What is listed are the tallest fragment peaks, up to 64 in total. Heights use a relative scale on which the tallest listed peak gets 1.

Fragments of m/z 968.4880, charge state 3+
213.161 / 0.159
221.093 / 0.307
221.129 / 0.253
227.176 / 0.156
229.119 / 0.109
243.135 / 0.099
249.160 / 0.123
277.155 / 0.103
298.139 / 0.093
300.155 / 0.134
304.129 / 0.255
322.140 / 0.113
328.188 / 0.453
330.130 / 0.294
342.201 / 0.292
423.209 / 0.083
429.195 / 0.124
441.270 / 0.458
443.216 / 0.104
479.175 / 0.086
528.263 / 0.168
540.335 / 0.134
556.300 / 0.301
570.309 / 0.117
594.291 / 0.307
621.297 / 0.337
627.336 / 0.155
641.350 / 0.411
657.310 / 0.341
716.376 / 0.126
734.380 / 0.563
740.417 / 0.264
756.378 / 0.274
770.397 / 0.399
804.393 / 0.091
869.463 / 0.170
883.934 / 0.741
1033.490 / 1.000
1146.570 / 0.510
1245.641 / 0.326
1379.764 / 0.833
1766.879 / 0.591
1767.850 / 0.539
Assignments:
m/z 594.291: y5
m/z 1033.490: y9
m/z 1146.570: y10
m/z 1245.641: y11
m/z 1766.879: y16
m/z 883.934: y16^2
m/z 221.093: b2
m/z 322.140: b3
m/z 804.393: y7-18
m/z 304.129: b3-18
m/z 298.139: PAE internal
m/z 328.188: DVL internal
m/z 330.130: DDV internal
m/z 441.270: DVLL internal
m/z 479.175: TFDD internal
m/z 621.297: PAESHV internal
Potential peptides:
#1 GYTFDDVLLIPAESHVLPNEVSMQTK (90%)
PTMs: none
Precursor mass error: -0.0 ppm
Explained intensity: 48%
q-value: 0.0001
Protein match: Inosine-5'-monophosphate dehydrogenase (guaB, A0AAX1K1D5)
Taxon: Streptococcus mutans

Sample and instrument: The analysed material came from Streptococcus mutans serotype C. Conditions of this sample: material: cytoplasmic membrane; medium: Terleckyj defined medium; genotype: srtA deletion. The digesting enzyme was trypsin. Tandem mass spectra were obtained on Q Exactive HF.